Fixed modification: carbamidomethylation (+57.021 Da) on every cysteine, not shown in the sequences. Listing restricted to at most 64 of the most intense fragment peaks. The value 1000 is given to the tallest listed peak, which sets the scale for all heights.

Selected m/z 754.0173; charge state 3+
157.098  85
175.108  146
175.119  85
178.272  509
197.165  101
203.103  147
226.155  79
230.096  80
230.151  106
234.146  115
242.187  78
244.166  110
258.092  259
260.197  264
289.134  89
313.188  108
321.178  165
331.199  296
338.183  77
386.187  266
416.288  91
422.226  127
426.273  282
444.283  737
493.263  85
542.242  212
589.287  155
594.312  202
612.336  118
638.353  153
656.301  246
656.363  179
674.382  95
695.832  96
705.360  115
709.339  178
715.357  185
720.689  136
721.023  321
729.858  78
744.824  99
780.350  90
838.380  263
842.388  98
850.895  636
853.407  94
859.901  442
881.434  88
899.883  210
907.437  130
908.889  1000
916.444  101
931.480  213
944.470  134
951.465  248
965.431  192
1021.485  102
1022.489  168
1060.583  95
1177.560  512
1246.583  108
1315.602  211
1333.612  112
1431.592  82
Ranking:
1) TTKIPCKSS(+79.97)PELEDTATSSK - 85%
2) TTKIPCKS(+79.97)SPELEDTATSSK - 15%
Modifications: phosphorylation on S9
Elemental formula: C90H155N24O39PS
Calculated monoisotopic mass: 2259.0342 Da
Error: -1.8 ppm
Ion assignments for the leading candidate:
908.889 → y16^2+
444.283 → b4
1177.560 → y11
859.901 → y16-H3PO4^2+
331.199 → b3
426.273 → b4-H2O
386.187 → internal-PCK
838.380 → y8
258.092 → internal-PC
951.465 → y9
899.883 → y16-H2O^2+
594.312 → y6
965.431 → y17^2+
709.339 → y7
321.178 → y3
589.287 → y11^2+
203.103 → b2
175.108 → a2
422.226 → y4
234.146 → y2
1333.612 → y13-H3PO4
313.188 → b3-H2O
1246.583 → y12-H3PO4
230.151 → internal-TK
916.444 → y17-H3PO4^2+
416.288 → a4
780.350 → y14^2+
289.134 → internal-CK
157.098 → b3-H2O^2+
493.263 → y5
1431.592 → y13
230.096 → internal-PC-CO
242.187 → internal-KI

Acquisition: Species in the dataset: Saccharomyces cerevisiae and Homo sapiens. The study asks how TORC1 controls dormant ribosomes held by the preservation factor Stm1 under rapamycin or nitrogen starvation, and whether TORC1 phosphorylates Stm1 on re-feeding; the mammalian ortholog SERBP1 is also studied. Experimental condition: extract: phosphopeptides (Fe(III)-IMAC enrichment). Instrument for these spectra: Orbitrap Fusion Lumos.